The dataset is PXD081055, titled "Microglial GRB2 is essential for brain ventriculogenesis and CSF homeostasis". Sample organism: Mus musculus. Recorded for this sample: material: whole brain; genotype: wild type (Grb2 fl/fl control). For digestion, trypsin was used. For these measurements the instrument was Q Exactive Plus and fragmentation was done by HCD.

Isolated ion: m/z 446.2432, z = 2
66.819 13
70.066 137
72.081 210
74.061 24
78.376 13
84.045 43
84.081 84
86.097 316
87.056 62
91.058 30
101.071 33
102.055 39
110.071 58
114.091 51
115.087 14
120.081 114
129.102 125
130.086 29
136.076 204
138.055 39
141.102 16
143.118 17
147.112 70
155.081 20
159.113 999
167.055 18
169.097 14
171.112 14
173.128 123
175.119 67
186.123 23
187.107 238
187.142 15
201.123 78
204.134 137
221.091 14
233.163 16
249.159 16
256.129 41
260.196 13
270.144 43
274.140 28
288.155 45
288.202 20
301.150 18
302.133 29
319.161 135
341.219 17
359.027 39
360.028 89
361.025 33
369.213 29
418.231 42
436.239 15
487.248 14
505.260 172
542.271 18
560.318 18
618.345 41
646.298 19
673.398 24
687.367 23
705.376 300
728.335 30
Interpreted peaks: 147.112 y1 +K, 204.134 y2 +G, 319.161 y3 +D, 418.231 y4 +V, 505.260 y5 +S, 618.345 y6 +L, 705.376 y7 +S, 187.107 b2 +SV, 274.140 b3 +S, 129.102 y1-H2O, 130.086 y1-NH3, 186.123 y2-H2O, 301.150 y3-H2O, 302.133 y3-NH3, 487.248 y5-H2O, 687.367 y7-H2O, 169.097 b2-H2O, 256.129 b3-H2O, 369.213 b4-H2O, 159.113 a2, 173.128 SL-CO internal, 201.123 SL internal, 270.144 SLS-H2O internal, 288.155 SLS internal, 72.081 V immonium, 84.081 K-NH3 immonium, 86.097 L/I immonium
Candidates, best first: {"SVSLSVDGK": "almost certain, 99%"}
Matched intensity: 71%; Bond coverage: 7 of 8; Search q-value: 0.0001; Protein match: GTP-binding protein Di-Ras1 (Diras1, Q91Z61); Species: Mus musculus; Stretches of unproven order: S1-V2